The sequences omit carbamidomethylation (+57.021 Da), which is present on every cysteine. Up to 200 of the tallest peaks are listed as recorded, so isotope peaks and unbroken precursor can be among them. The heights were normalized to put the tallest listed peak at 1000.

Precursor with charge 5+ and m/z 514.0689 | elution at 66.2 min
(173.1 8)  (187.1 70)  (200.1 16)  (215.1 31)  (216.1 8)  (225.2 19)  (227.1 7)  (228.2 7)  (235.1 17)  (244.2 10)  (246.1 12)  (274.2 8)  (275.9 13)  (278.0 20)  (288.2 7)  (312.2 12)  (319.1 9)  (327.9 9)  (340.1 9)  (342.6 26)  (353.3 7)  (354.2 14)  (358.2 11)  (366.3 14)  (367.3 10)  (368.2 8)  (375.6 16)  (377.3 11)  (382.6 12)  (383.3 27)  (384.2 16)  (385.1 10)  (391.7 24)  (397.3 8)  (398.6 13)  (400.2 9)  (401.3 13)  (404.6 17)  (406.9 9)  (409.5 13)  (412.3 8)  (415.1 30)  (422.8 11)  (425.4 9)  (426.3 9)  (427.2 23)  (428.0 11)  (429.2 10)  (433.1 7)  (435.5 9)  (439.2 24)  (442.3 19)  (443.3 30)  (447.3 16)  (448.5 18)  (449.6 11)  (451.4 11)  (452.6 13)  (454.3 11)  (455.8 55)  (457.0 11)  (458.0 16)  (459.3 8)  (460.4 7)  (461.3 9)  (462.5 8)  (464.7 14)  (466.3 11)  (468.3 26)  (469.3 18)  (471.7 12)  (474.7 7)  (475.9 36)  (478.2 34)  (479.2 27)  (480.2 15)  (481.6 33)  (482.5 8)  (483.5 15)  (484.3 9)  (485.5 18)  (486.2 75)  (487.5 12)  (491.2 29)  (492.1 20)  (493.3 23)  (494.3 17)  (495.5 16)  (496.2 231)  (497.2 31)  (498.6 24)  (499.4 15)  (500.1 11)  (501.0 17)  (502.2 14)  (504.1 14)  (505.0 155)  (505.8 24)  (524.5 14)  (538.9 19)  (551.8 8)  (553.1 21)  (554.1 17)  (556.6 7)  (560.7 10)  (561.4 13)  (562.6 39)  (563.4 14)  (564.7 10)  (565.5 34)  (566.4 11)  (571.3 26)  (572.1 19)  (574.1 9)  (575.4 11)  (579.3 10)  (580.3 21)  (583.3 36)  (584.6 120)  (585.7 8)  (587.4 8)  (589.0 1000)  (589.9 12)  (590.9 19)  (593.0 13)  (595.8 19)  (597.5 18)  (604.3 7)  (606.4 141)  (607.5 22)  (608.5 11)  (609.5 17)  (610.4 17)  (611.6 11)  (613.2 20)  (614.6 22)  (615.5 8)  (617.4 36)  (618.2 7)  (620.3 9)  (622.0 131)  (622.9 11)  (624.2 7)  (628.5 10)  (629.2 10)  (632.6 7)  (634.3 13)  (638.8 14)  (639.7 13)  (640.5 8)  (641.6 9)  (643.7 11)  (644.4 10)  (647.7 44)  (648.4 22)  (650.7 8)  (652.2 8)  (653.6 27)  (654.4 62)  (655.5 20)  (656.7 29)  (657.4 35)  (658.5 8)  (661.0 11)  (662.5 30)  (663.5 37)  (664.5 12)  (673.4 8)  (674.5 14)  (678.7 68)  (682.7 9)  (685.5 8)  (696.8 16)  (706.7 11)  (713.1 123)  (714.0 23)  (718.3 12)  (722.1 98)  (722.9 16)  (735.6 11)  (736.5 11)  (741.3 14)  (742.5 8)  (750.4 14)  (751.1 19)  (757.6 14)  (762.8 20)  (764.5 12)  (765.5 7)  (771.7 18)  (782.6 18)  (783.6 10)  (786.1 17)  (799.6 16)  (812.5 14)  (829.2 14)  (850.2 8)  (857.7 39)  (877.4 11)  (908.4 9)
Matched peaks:
187.1 a2
215.1 b2
583.3 y5
606.4 y12++
622.0 b12++
713.1 b14-H2O++
722.1 b14++
Interpretation: TIAEIAHQHGAIISVDGAQAAPHMK
P(correct): 0.98
Close rivals: none
PTMs: none | Theoretical neutral mass: 2565.3122 Da | Mass error: -1.6 ppm | Bond coverage: 5 of 24 | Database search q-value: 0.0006 | From protein: Probable cysteine desulfurase (csd, P63518) | Position in protein: 188-212 | Species: Staphylococcus aureus | Residues whose order the peaks leave open: T1-I2, A3-I12, V15-A20, A21-K25

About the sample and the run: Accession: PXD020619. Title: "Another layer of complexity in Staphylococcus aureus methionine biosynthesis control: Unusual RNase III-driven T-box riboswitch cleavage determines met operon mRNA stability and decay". The sample under study is from Staphylococcus aureus subsp. aureus str. Newman. Experimental condition: strain: Newman; material: cells; medium: chemically defined medium without methionine; treatment: methionine addition after methionine deprivation; dose: 10 mM methionine; time: 240 min after methionine addition; method: Orbitrap Elite, label-free. The sample was digested using trypsin. Ions fragmented via CID. Fragments were measured at unit resolution, so match them within 0.5 m/z.